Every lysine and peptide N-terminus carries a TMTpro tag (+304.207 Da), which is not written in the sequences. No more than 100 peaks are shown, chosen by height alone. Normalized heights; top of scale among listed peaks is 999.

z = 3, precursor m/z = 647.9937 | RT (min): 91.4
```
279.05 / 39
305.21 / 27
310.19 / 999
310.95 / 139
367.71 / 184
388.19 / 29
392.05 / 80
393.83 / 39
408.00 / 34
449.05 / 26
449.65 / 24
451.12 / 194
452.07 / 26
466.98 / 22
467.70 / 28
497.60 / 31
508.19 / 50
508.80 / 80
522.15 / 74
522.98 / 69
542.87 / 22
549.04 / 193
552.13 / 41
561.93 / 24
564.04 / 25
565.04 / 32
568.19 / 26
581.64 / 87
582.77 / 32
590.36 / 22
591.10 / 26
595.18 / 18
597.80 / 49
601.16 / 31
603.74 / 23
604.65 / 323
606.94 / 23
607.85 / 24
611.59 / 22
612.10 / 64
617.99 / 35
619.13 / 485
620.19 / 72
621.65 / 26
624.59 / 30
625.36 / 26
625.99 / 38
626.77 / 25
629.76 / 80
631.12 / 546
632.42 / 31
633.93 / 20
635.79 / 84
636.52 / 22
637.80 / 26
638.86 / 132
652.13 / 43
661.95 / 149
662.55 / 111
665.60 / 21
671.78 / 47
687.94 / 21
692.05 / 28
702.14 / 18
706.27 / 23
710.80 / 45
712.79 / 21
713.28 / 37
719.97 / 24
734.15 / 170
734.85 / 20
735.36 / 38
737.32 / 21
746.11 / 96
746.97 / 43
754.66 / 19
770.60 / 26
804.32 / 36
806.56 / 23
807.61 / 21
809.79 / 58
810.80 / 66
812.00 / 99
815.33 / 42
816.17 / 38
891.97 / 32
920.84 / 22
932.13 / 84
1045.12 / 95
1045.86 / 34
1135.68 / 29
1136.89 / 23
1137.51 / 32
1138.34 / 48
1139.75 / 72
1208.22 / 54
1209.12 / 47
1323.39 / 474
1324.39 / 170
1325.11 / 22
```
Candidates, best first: {"SPYYDDYDPAK": 0.99}
PTMs: only the fixed ones | Molecular formula: C77[13C]14H130N14[15N]4O28 | Calculated monoisotopic mass: 1940.9653 Da | Intensity explained: 47%
Matched peaks: 310.19 -> y3++; 367.71 -> y4++; 392.05 -> b1; 449.05 -> y5++; 451.12 -> y1; 452.07 -> y1 iso1; 522.15 -> y2; 604.65 -> b7++; 619.13 -> y3; 620.19 -> y3 iso1; 652.13 -> b3; 661.95 -> b8++; 734.15 -> y4; 746.11 -> b10++; 815.33 -> b4; 1323.39 -> b8; 1324.39 -> b8 iso1

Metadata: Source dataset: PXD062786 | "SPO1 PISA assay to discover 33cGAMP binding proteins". Sample species: Bacillus phage SPO1. The study asks which proteins in Bacillus phage SPO1-infected cell lysate bind the bacterial immune signal 3′3′-cGAMP, as part of discovering the anti-CBASS protein Acb4. Lysates were incubated with buffer, 3′3′-cGAMP or 3′3′-cGG, heated across a temperature gradient, and the soluble proteins were compared by TMT-multiplexed proteome integral solubility alteration (PISA) proteomics. Sample conditions: material: phage-infected cell lysate; extract: soluble protein after heat treatment (PISA); multiplexed conditions: buffer control, 3′3′-cGAMP 200 µM, 3′3′-cGG 200 µM; heat gradient 48–58 °C. Proteins were subjected to digestion with trypsin. How were the spectra acquired? On Orbitrap Eclipse, using CID. Expect fragment mass errors of up to 0.5 m/z.